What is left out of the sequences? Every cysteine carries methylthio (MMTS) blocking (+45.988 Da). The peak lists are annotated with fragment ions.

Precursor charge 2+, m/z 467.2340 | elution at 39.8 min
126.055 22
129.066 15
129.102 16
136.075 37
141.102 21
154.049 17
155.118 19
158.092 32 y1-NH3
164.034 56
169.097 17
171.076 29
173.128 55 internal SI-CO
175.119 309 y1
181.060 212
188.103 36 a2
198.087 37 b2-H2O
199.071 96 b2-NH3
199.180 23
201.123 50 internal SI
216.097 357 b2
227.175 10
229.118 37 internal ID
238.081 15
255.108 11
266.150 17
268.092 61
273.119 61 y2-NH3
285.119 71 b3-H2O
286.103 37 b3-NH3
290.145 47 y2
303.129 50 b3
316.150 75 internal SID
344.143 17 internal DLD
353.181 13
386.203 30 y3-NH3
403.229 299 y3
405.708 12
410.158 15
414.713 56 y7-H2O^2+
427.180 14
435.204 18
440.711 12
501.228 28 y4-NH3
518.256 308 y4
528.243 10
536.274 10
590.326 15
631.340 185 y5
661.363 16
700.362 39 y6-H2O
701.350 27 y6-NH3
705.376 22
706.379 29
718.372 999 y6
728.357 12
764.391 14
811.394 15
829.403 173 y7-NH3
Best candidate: SQSIDLDR, 99%
Modified residues: none | Formula: C37H64N12O16 | Explained intensity: 81% | Bond coverage: 6 of 7 | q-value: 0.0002 | Measured neutral mass: 932.453 Da | Stretches of unproven order: S1-Q2

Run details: The sample was obtained from Marchantia polymorpha. The protease used was trypsin. MS instrument: Orbitrap Exploris 480 | fragmentation: HCD.